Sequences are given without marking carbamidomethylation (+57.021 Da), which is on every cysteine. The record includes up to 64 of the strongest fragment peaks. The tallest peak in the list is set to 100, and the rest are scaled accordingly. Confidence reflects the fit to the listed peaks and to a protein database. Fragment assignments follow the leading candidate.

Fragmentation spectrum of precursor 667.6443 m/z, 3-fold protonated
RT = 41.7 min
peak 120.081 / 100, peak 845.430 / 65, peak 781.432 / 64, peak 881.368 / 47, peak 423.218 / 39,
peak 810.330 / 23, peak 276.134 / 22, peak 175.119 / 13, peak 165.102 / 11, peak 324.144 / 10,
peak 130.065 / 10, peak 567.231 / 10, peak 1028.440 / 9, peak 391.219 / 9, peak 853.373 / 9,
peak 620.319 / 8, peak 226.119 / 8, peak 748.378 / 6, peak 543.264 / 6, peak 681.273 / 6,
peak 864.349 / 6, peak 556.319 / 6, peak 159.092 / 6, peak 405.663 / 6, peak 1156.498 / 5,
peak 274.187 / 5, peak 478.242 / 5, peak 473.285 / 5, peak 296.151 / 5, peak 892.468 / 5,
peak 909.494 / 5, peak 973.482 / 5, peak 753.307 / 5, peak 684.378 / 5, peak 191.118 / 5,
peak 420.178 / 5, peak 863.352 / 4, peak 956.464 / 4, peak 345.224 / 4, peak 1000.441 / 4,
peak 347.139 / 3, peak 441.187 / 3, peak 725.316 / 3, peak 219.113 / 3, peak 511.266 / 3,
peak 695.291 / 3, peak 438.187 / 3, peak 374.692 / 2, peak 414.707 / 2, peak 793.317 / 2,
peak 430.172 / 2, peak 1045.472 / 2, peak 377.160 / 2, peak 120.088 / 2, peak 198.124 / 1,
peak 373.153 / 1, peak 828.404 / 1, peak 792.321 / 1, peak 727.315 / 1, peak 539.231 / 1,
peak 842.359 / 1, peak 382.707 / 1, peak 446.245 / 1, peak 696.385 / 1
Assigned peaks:
| m/z | ion |
|---|---|
| 120.081 | immonium F |
| 159.092 | immonium W |
| 175.119 | y1 |
| 191.118 | int. AF-CO |
| 198.124 | int. QP-CO |
| 219.113 | int. AF |
| 226.119 | int. QP |
| 274.187 | y2 |
| 276.134 | int. FQ |
| 296.151 | a2 |
| 324.144 | b2 |
| 345.224 | y3 |
| 347.139 | int. M(+15.99)QA |
| 373.153 | int. EWG |
| 374.692 | y6²⁺ |
| 377.160 | b5²⁺ |
| 391.219 | y7-CH4SO²⁺ |
| 405.663 | b6²⁺ |
| 414.707 | y7-NH3²⁺ |
| 420.178 | b3-H2O |
| 423.218 | y7²⁺ |
| 430.172 | int. WNE |
| 438.187 | b3 |
| 441.187 | b7²⁺ |
| 473.285 | y4 |
| 556.319 | y5-CH4SO |
| 567.231 | b4 |
| 620.319 | y5 |
| 684.378 | y6-CH4SO |
| 725.316 | a5 |
| 748.378 | y6 |
| 753.307 | b5 |
| 781.432 | y7-CH4SO |
| 792.321 | b6-H2O |
| 810.330 | b6 |
| 828.404 | y7-NH3 |
| 845.430 | y7 |
| 853.373 | a7 |
| 863.352 | b7-H2O |
| 864.349 | b7-NH3 |
| 881.368 | b7 |
| 909.494 | y8-CH4SO |
| 956.464 | y8-NH3 |
| 973.482 | y8 |
| 1000.441 | a8 |
| 1028.440 | b8 |
| 1156.498 | b9 |
Candidate: HWNEWGAFQPQM(+15.99)QAVR, 0.99
Formula: C90H125N27O24S; Share of listed intensity explained: 90%; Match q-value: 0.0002; From protein: Beta-crystallin B1 (CRYBB1, P07318); Position in protein: 216-231; Protein's organism: Bos taurus; Residues the ladder does not order: H1-W2

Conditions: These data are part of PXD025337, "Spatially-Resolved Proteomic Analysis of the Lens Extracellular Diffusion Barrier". The sample was taken from Bos taurus. Sample details: material: lens cortex (laser capture microdissected). Proteins were proteolysed with trypsin. Measured on Q Exactive Plus (HCD).